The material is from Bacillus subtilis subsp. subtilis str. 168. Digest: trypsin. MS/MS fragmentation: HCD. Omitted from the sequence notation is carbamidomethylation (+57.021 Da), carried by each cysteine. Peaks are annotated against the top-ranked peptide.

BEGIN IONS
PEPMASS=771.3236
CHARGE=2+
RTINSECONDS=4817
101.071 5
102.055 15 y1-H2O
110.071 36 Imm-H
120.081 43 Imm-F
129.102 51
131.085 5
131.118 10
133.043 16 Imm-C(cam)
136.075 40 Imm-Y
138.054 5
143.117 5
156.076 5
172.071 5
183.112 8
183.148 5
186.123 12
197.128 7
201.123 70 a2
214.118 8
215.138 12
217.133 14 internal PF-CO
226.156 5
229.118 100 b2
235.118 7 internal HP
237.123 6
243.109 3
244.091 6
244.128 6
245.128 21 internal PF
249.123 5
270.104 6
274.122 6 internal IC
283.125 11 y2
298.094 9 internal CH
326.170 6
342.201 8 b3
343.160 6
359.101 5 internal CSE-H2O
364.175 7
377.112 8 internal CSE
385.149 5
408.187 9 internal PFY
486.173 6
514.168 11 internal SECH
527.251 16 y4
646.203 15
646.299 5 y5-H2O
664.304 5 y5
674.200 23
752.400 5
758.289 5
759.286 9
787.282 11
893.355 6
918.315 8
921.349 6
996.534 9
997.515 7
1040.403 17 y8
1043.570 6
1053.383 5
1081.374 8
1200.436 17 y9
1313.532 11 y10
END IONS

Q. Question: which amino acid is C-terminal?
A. The residue is threonine (T).

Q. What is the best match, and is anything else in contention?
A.
* VEICSECHPFYT (prob. 99%)

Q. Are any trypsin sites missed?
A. None.

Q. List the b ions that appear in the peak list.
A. b2 and b3.

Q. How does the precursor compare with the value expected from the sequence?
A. Since the calculated m/z is 771.3236, the error works out to 0.0 ppm.

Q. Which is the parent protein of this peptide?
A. Large ribosomal subunit protein bL31 (rpmE, Q03223), residues 33 to 44.